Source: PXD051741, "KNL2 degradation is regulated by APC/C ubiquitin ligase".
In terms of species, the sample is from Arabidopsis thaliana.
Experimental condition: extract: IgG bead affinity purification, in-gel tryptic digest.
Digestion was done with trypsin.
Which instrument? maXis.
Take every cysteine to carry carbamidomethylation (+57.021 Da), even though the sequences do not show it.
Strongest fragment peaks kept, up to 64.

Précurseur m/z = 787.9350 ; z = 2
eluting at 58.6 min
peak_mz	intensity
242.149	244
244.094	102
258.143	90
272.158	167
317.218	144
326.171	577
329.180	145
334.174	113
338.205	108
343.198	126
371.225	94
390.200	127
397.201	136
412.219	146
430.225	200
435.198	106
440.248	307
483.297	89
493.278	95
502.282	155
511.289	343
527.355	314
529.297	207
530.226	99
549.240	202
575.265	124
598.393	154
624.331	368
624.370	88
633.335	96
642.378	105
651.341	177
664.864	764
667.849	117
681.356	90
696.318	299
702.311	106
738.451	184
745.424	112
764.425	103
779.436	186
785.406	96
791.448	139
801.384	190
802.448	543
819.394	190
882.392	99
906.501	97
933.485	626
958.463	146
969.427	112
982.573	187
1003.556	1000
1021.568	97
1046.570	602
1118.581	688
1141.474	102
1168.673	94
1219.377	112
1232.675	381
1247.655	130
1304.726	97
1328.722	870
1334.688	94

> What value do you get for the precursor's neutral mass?
It comes to 1573.855 Da, via (m/z − 1.00728) × 2.

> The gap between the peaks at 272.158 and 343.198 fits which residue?
The observed gap, 71.040, agrees with the residue mass of alanine (A), 71.037.

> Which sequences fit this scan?
SALASVIMGM[+15.9949]APILGK - very high

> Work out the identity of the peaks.
258.143 internal ASV
272.158 b3
317.218 y3
343.198 b4
412.219 b5-18
430.225 b5
511.289 b6-18
527.355 y5
529.297 b6
598.393 y6
624.370 b7-18
642.378 b7
738.451 y8-64
745.424 y7
802.448 y8
933.485 y9
982.573 y10-64
1046.570 y10
1168.673 y12-64
1232.675 y12

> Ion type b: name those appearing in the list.
b3, b4, b5, b6 and b7.

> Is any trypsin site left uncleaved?
No.

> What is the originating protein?
Serine/threonine-protein phosphatase 2A 65 kDa regulatory subunit A alpha isoform (PP2AA1, Q38845), residues 337 to 352.